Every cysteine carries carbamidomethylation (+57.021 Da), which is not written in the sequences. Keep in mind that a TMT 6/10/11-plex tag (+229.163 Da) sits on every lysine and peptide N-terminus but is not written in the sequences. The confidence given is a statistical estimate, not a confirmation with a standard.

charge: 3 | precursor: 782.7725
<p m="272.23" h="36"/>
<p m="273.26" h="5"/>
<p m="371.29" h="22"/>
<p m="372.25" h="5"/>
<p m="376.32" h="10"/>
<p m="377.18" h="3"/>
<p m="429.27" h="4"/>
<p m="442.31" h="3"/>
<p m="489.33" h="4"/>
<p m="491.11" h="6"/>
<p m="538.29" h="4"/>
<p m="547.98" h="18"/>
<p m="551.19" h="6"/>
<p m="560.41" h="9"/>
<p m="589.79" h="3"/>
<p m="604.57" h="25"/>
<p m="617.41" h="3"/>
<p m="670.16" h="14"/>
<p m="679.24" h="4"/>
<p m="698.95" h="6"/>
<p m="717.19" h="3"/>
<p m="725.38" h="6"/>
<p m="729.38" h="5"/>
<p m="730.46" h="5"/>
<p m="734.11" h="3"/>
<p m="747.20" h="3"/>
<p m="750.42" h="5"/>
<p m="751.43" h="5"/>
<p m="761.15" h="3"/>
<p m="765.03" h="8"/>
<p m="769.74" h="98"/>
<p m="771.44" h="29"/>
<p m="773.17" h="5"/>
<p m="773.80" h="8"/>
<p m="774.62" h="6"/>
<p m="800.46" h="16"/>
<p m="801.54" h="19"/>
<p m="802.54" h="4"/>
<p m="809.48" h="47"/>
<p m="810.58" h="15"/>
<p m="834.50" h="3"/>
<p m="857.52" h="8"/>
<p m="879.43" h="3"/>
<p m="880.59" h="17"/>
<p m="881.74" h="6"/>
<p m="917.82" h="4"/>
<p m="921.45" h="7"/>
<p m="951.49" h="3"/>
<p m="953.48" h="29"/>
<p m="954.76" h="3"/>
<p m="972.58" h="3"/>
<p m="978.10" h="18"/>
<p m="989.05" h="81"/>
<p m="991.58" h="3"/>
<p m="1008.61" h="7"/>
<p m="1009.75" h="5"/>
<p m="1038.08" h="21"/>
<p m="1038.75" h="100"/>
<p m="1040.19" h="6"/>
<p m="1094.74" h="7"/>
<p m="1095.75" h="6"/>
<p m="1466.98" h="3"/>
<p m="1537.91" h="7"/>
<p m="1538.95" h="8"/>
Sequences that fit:
* QAMPQPVILMQAPAQAAVPR (0.90)
Calculated monoisotopic mass: 2345.2915 Da
Matched intensity: 50%
Cleavages seen: 10 of 19
Stretches of unproven order: Q1-A2, P4-I8, P13-A16, P19-R20
Fragment assignments:
mz,ion
272.23,y2
371.29,y3
442.31,y4
809.48,y8
880.59,y9
1008.61,y10
429.27,b2
560.41,b3
1094.74,b8
547.98,b8++
604.57,b9++
670.16,b10++
1466.98,b11
734.11,b11++
1537.91,b12
769.74,b12++
953.48,b16++
1038.08,b18++
991.58,y10-NH3
372.25,y3 iso1
810.58,y8 iso1
881.74,y9 iso1
1009.75,y10 iso1
1095.75,b8 iso1
1538.95,b12 iso1

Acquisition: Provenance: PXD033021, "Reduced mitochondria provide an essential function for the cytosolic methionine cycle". The sample analysed here came from Paratrimastix pyriformis. Conditions of this sample: material: cells; tmt channels: differential centrifugation subcellular fractions (LOPIT). Digestion enzyme: trypsin. Spectra from Orbitrap Fusion, fragmentation method CID. Fragments were measured at unit resolution, so match them within 0.5 m/z.